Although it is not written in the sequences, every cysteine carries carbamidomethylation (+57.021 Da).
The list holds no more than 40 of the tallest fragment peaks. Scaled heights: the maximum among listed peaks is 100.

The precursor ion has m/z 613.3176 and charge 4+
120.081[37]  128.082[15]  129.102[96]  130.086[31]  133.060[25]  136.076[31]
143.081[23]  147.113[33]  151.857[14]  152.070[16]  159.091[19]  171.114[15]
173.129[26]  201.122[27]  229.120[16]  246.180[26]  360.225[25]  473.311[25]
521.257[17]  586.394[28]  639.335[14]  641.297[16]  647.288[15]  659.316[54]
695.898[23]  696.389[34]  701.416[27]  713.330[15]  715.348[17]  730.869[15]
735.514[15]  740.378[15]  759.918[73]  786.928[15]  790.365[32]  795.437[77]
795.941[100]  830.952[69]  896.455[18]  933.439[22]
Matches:
1. NTKWEMAAQLREYQDLLNVK | almost certain, 99%
Mods: none
Elemental formula: C108H172N30O33S
Calculated mass: 2449.2424 Da
Mass error: -0.4 ppm
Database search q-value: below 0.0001
Order not shown by the fragments: N1-E5, R11-Q14
Labelled peaks:
129.102: y1-H2O
130.086: y1-NH3
136.076: imm. Y
143.081: int. AA
147.113: y1
159.091: imm. W
201.122: int. DL-CO
229.120: int. DL
246.180: y2
360.225: y3
473.311: y4
586.394: y5
639.335: y10^2
641.297: b5-H2O
659.316: b5
695.898: y11^2
701.416: y6
759.918: y12^2
786.928: y13-NH3^2
790.365: b6
795.437: y13^2
795.941: y13^2+i
830.952: y14^2

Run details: Species in the dataset: Homo sapiens and Mus musculus. Experimental condition: strain: C57BL/6; material: cerebellum; genotype: Sacs knockout; extract: whole tissue lysate (8 M urea); method: Orbitrap Exploris 480. The protein sample was treated with trypsin for digestion. The technique used to fragment the peptides was HCD.